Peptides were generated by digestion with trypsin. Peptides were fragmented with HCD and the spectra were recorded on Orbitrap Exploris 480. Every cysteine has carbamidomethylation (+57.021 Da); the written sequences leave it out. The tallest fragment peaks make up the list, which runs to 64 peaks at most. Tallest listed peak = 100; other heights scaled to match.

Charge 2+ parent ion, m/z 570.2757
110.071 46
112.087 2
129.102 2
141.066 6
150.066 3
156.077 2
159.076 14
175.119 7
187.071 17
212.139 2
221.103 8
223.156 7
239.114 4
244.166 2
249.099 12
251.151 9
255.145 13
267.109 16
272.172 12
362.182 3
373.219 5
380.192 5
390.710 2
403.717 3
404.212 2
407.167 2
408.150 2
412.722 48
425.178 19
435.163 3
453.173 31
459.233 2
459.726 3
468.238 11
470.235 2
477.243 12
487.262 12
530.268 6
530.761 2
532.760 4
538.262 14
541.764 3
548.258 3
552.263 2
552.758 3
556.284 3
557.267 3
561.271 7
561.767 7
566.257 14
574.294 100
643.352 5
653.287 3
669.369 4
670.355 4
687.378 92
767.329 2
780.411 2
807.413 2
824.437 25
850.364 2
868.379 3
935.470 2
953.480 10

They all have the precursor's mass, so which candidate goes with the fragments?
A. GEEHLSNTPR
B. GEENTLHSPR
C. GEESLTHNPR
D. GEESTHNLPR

Candidate A, GEEHLSNTPR.

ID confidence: very strong
Peak annotations:
* 175.119 = y1
* 272.172 = y2
* 373.219 = y3
* 487.262 = y4
* 574.294 = y5
* 687.378 = y6
* 824.437 = y7
* 412.722 = y7^2
* 953.480 = y8
* 477.243 = y8^2
* 541.764 = y9^2
* 187.071 = b2
* 453.173 = b4
* 566.257 = b5
* 653.287 = b6
* 767.329 = b7
* 868.379 = b8
* 255.145 = y2-17
* 470.235 = y4-17
* 556.284 = y5-18
* 557.267 = y5-17
* 669.369 = y6-18
* 670.355 = y6-17
* 807.413 = y7-17
* 403.717 = y7-18^2
* 404.212 = y7-17^2
* 935.470 = y8-18
* 468.238 = y8-18^2
* 532.760 = y9-18^2
* 435.163 = b4-18
* 850.364 = b8-18
* 159.076 = a2
* 425.178 = a4
* 538.262 = a5
* 561.271 = p-18^2
* 561.767 = p-17^2
* 223.156 = int. HL-28
* 239.114 = int. EH-28
* 249.099 = int. EH-18
* 251.151 = int. HL
* 267.109 = int. EH
* 362.182 = int. EHL-18
* 380.192 = int. EHL
* 110.071 = imm H
* 112.087 = imm R-17